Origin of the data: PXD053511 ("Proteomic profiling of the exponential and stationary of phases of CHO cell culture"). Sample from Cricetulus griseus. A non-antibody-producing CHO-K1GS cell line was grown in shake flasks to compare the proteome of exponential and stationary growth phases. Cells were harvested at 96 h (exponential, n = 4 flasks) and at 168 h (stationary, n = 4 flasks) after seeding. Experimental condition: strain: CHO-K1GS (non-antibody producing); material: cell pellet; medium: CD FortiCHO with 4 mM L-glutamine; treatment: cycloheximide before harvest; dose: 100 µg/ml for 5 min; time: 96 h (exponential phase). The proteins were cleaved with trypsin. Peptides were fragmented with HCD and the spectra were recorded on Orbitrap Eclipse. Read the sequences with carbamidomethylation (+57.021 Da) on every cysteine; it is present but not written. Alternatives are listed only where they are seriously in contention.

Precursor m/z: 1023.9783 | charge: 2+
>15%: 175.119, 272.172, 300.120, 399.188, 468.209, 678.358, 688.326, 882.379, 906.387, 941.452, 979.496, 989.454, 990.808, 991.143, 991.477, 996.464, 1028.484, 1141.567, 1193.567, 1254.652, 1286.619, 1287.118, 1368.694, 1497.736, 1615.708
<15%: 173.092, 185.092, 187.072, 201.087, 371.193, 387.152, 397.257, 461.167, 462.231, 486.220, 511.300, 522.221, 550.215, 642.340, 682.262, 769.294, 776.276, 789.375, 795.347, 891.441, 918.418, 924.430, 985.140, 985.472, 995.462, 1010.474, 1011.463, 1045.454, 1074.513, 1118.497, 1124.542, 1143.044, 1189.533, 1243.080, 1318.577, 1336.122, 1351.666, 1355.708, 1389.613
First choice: AEEGYENLLSPSDMNHLK 0.99
Chemical formula: C87H135N23O32S
Precursor mass error: +2.7 ppm
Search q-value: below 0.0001
Residues the ladder does not order: A1-E2, E3-G4, P11-D13, H16-K18
Explained peaks:
  173.09 a2
  185.09 int SP
  187.07 int EG
  201.09 b2
  300.12 int PSD
  387.15 b4
  397.26 y3
  511.30 y4
  522.22 a5
  550.22 b5
  642.34 y5
  682.26 int PSDMNH
  776.28 b7-17
  906.39 b8
  924.43 y8-17
  941.45 y8
  1010.47 y9-18
  1011.46 y9-17
  1028.48 y9
  1124.54 y10-17
  1141.57 y10
  1254.65 y11
  1351.67 y12-17
  1368.69 y12
  1497.74 y13